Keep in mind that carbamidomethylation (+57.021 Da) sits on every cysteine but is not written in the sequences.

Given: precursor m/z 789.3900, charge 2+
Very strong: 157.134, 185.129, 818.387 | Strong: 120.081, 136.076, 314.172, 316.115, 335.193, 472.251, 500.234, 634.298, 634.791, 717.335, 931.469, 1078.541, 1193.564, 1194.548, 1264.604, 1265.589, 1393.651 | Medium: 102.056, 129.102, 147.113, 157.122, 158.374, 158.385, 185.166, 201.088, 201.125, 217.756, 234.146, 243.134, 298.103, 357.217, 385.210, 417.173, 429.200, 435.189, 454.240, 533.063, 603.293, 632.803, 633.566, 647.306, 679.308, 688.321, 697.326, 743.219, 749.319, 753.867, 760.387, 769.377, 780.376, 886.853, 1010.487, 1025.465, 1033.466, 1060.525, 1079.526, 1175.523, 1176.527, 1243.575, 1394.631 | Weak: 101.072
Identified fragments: 185.129 [b2], 157.134 [a2], 818.387 [y7], 1078.541 [y9], 1193.564 [y10], 314.172 [b3], 931.469 [y8], 1264.604 [y11], 1393.651 [y12], 717.335 [y6], 120.081 [immonium F], 335.193 [y3], 472.251 [y4], 500.234 [b5], 316.115 [int EAD], 147.113 [y1], 697.326 [y12++], 603.293 [y5], 298.103 [int EAD-H2O], 688.321 [y12-H2O++], 102.056 [immonium E], 234.146 [y2], 243.134 [int LE], 780.376 [precursor-H2O++], 385.210 [b4], 201.088 [int EA], 647.306 [b6], 129.102 [y1-H2O], 632.803 [y11++], 429.200 [int LEAD], 454.240 [y4-H2O], 1243.575 [b11], 753.867 [y13++], 1060.525 [y9-H2O], 1176.527 [y10-NH3], 357.217 [a4], 760.387 [b7]
ID: ALEADFLTNMHTSK
Confidence in the match: 99%
Modifications: none; Chemical formula: C68H108N18O23S; Theoretical neutral mass: 1576.7555 Da; Explained intensity: 78%; Source protein: Neurotensin/neuromedin N (NTS, P30990); Precursor neutral mass: 1576.765 Da

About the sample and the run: The sample is from Homo sapiens. The peptides come from proteins digested with trypsin. The data were collected using HCD fragmentation.